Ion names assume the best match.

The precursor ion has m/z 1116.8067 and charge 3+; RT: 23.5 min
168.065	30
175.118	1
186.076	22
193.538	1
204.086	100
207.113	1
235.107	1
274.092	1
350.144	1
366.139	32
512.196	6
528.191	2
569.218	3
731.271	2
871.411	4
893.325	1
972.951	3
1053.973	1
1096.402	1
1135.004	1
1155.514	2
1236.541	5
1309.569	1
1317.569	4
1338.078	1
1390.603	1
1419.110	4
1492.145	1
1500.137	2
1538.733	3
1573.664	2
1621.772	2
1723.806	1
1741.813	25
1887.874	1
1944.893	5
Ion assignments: nothing assigned
Best hit: unknown
Neutral mass: 3347.398 Da

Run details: Proteins digested either in solution (ISD) or by protein aggregation capture (PAC); optional plasma pretreatments coded SMSC and RPR; LC-MS/MS proteomics. Cleavage enzyme: trypsin. Fragmentation | HCD.